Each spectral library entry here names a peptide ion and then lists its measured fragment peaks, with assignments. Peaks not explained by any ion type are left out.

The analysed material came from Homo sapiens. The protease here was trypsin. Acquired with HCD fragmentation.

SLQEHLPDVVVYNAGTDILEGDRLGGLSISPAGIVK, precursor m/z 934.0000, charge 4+
	136.075;31 "Y immonium"
	147.113;6 "y1"
	173.128;6 "a2"
	186.087;5 "NA internal"
	201.123;5 "b2"
	235.143;8 "VY-CO internal"
	246.180;10 "y2"
	263.139;4 "VY internal"
	278.113;19 "YN internal"
	339.201;5 "PAGI internal"
	349.150;8 "YNA internal"
	377.182;8 "VYN internal"
	416.284;6 "y4"
	460.726;4 "b8++"
	510.260;30 "b9++"
	550.791;8 "b10-H2O++"
	559.795;42 "b10++"
	584.376;22 "y6"
	609.328;21 "b11++"
	671.408;33 "y7"
	680.370;4 "a6"
	690.856;5 "b12++"
	691.357;7 "b12++ isotope"
	708.366;48 "b6"
	741.936;5 "y15++"
	770.444;28 "y16++"
	783.400;28 "b14++"
	784.498;6 "y8"
	834.965;28 "y17++"
	871.524;19 "y9"
	891.508;36 "y18++"
	920.444;19 "b8"
	929.749;5 "prec-NH3++++"
	929.999;10 "prec-NH3++++ isotope"
	930.246;12 "prec-NH3++++ 2nd isotope"
	948.048;25 "y19++"
	1005.564;26 "y20++"
	1019.514;60 "b9"
	1056.089;22 "y21++"
	1075.593;12 "y22-H2O++"
	1084.599;100 "y22++"
	1098.652;7 "y12"
	1111.107;7 "y23-H2O++"
	1111.615;11 "y23-H2O++ isotope"
	1118.581;72 "b10"
	1120.115;43 "y23++"
	1168.135;10 "y24-H2O++"
	1168.626;17 "y24-NH3++"
	1177.139;46 "y24++"
	1217.649;50 "b11"
	1249.671;7 "y25-H2O++"
	1250.164;18 "y25-NH3++"
	1258.679;35 "y25++"
	1308.213;9 "y26++"
	1380.708;9 "b12"
Conf.: 99%

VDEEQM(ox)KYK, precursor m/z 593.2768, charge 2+
	129.102;91 "y1-H2O"
	130.086;38 "y1-NH3"
	136.075;22 "Y immonium"
	147.113;52 "y1"
	187.108;78 "a2"
	215.102;100 "b2"
	217.082;33 "DE-CO internal"
	241.081;11 "EE-H2O internal"
	245.077;43 "DE internal"
	258.108;10 "EQ internal"
	259.092;11 "EE internal"
	276.138;32 "M(ox)K internal"
	292.165;13 "y2-H2O"
	310.176;56 "y2"
	344.145;25 "b3"
	374.119;16 "DEE internal"
	412.702;18 "y6-H2O++"
	421.706;15 "y6++"
	438.270;42 "y3"
	439.198;10 "M(ox)KY internal"
	473.185;9 "b4"
	477.223;37 "y7-H2O++"
	486.227;30 "y7++"
	502.176;9 "DEEQ internal"
	511.743;42 "y8-CH4SO++"
	521.307;33 "y4-CH4SO"
	543.742;59 "y8++"
	561.277;19 "prec-CH4SO++"
	585.306;29 "y4"
	649.367;24 "y5-CH4SO"
	696.343;17 "y5-NH3"
	713.363;29 "y5"
	778.408;48 "y6-CH4SO"
	824.388;9 "y6-H2O"
	842.409;36 "y6"
	876.371;16 "b7"
	907.451;52 "y7-CH4SO"
	971.449;33 "y7"
	1022.479;78 "y8-CH4SO"
	1086.476;58 "y8"
Conf.: 99%

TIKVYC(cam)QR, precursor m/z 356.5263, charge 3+
	101.071;11 "Q immonium"
	133.043;5 "C(cam) immonium"
	136.075;25 "Y immonium"
	158.092;3 "y1-NH3"
	175.119;26 "y1"
	176.120;3 "y1 isotope"
	187.144;100 "a2"
	197.127;3 "b2-H2O"
	215.139;5 "b2"
	228.170;3 "KV internal"
	242.186;10 "IK internal"
	286.150;9 "y2-NH3"
	303.177;18 "y2"
	341.255;5 "IKV internal"
	418.708;23 "y6-NH3++"
	424.292;3 "b4-H2O"
	427.220;70 "y6++"
	442.300;4 "b4"
	446.181;7 "y3-NH3"
	463.209;30 "y3"
	483.761;13 "y7++"
	609.240;7 "y4-NH3"
	626.271;76 "y4"
	708.313;3 "y5-NH3"
	725.338;75 "y5"
	853.428;3 "y6"
Conf.: 99%